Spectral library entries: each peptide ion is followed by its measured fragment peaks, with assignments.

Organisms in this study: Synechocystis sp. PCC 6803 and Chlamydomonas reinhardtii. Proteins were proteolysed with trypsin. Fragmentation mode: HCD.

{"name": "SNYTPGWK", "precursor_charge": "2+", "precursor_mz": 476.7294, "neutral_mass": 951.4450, "mz": [120.081,133.061,136.076,141.949,147.113,157.061,165.428,175.661,185.056,202.082,212.103,226.264,226.279,320.124,341.159,390.213,487.268,487.792,488.294,531.217,588.313,608.411,751.378,764.482], "intensity": [17,31,24,8,9,15,8,9,15,23,22,16,100,14,13,13,55,15,25,10,14,11,11,17], "annotation": ["","","Imm-Y","","y1","","","","b2-NH3","b2","","","","","int. PGW","y3","y4","","","","y5","","y6",""]}
Confidence: firm

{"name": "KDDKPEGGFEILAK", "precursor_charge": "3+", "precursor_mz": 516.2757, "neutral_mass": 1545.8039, "mz": [120.081,129.102,130.086,147.113,161.338,195.113,200.140,201.124,211.584,218.150,226.117,226.275,227.103,235.228,244.129,262.119,277.118,323.134,331.234,334.139,341.144,350.147,359.156,373.207,444.318,465.221,470.217,479.219,487.251,492.019,504.244,510.599,529.745,530.787,534.735,538.257,543.740,552.253,573.359,581.254,586.285,594.798,600.284,600.784,608.798,617.253,652.848,700.856,709.861,730.341,834.471,963.515,975.412,1060.566,1086.477,1088.489,1103.497,1147.487,1216.597,1386.919], "intensity": [14,100,29,42,3,4,6,5,3,40,7,53,10,3,5,4,3,4,11,3,8,3,8,3,10,8,4,5,6,3,3,32,7,10,7,6,25,23,7,5,4,11,7,8,10,5,4,6,20,9,19,10,4,30,11,6,18,4,5,4], "annotation": ["Imm-F","y1-H2O","y1-NH3","y1","","","y2-H2O","y2-NH3","","y2","b2-H2O","","b2-NH3","","b2","int. GGF","int. FE","","y3","int. GFE","b3-H2O","","b3","","y4","","","b9-NH3++","b4","","","prec-NH3+++","","y10++","","","b10-NH3++","b10++","y5","","","","b11-NH3++","b11-NH3++ 13C","b11++","int. PEGGFE","","b13++","y13++","","y8","y9","","y10","b10-NH3","","b10","","",""]}
Confidence: firm

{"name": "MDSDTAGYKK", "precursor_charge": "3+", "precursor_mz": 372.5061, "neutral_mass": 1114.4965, "mz": [129.102,130.050,130.086,136.076,139.835,145.097,147.113,157.061,169.097,175.071,185.055,201.069,203.066,204.134,217.081,219.080,226.119,226.275,257.197,275.172,275.207,283.669,286.103,292.165,300.082,320.205,334.193,383.201,391.704,401.129,426.215,435.220,449.132,495.292,502.176,566.328,667.377,782.403], "intensity": [76,10,14,6,4,6,22,18,6,42,21,6,29,18,6,8,6,100,5,6,20,6,7,17,15,5,10,5,9,9,8,8,6,50,6,32,39,32], "annotation": ["y1-H2O","","y1-NH3","Imm-Y","","","y1","","","","","","","","","a2","","","y2-H2O","","y2","y5++","","","","","y6++","","y7++","","y8-H2O++","y8++","b4","y4","","y5","y6","y7"]}
Confidence: firm

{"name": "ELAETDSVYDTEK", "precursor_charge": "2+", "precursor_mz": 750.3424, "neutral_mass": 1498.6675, "mz": [132.543,135.261,151.571,197.128,201.087,215.139,226.275,243.133,292.725,296.159,310.510,314.230,369.171,377.201,492.229,496.204,606.440,655.290,678.595,711.298,754.361,841.392,956.413,1057.465,1143.219,1168.506,1186.505,1257.544,1327.308], "intensity": [6,5,5,5,20,54,100,14,5,8,5,5,6,15,19,7,6,30,6,6,6,18,24,23,6,7,14,23,6], "annotation": ["","","","","int. AE","a2","","b2","","b3-H2O","","","y6-NH3++","y3","y4","","","y5","","","y6","y7","y8","y9","","y10-H2O","y10","y11",""]}
Confidence: firm

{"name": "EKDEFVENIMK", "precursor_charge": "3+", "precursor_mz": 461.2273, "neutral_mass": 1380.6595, "mz": [120.081,129.102,130.086,131.131,147.112,170.288,188.596,191.141,226.271,226.286,240.133,244.092,245.076,255.160,258.143,270.627,272.125,278.153,279.632,284.131,293.136,294.145,337.149,339.166,355.159,357.176,387.204,409.763,418.776,452.288,457.207,484.203,505.280,577.409,603.276,616.310,631.271,634.319,649.282,660.314,733.388,853.330], "intensity": [30,12,5,4,11,3,3,3,42,5,7,9,6,4,3,3,4,18,4,4,7,5,5,7,7,8,4,15,4,100,4,10,5,4,5,9,10,27,7,3,12,4], "annotation": ["Imm-F","y1-H2O","y1-NH3","","y1","","","","","","b2-H2O","","","","b2","","","y2","","","","","","int. ENI-H2O","b3-H2O","int. ENI","","","","","","b4-H2O","y4","","","y5-H2O","b5-H2O","y5","b5","","y6",""]}
Confidence: firm